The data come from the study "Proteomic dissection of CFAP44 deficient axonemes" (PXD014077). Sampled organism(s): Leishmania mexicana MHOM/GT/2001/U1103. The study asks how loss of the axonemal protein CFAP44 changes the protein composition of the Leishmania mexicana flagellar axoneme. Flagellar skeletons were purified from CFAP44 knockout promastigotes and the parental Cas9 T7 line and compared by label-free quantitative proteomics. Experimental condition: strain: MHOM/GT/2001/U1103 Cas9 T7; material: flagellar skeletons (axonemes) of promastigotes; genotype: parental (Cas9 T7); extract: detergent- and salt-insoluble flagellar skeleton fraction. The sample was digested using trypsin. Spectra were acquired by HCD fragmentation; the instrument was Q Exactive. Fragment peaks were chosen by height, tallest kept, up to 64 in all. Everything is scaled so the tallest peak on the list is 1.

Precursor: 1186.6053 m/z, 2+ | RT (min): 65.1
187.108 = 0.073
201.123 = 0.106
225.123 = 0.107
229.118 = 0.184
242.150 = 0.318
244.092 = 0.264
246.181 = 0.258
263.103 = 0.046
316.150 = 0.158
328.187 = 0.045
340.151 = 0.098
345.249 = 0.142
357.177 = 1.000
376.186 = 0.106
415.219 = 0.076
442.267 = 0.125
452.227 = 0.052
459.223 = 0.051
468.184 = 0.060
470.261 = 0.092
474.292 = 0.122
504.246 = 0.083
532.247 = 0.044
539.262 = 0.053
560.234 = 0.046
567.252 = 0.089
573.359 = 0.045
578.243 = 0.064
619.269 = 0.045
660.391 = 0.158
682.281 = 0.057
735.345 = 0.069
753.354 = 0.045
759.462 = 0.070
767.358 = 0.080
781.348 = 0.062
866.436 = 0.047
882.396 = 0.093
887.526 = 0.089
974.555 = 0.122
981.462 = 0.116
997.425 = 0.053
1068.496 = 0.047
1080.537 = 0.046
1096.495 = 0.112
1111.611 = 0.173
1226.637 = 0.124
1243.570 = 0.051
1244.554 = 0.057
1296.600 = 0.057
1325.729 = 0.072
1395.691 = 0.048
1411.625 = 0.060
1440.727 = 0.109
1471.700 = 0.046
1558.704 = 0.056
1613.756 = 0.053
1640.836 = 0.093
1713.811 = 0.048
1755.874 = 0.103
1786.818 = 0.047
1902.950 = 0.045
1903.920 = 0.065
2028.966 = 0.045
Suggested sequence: IQDLFDSLDVDHSGAVSVEVVK (99%)
Mods: none
Elemental formula: C104H166N26O37
Monoisotopic mass: 2371.1907 Da
Share of listed intensity explained: 71%
Backbone bonds with an ion: 16 of 21
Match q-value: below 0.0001
From protein: EF-hand domain-containing protein (LMXM_36_3620, E9ATE1)
Residues: 34-55
Protein's organism: Leishmania mexicana
Neutral mass: 2371.196 Da
Ions assigned:
b3: 357.177
b2: 242.150
internal QD: 244.092
y2: 246.181
internal DL: 229.118
y11: 1111.611
internal DSL: 316.150
y6: 660.391
y3: 345.249
a4: 442.267
y12: 1226.637
y4: 474.292
y10: 974.555
y14: 1440.727
b2-NH3: 225.123
internal SL: 201.123
internal DLF: 376.186
y17: 1755.874
b3-NH3: 340.151
y16: 1640.836
b4: 470.261
y9: 887.526
internal QDLF: 504.246
internal SLDV: 415.219
internal VS: 187.108
y7: 759.462
b11-NH3: 1244.554
b15: 1613.756
b11-H2O: 1243.570
internal FD: 263.103
y5: 573.359
y18: 1902.950
internal LDV: 328.187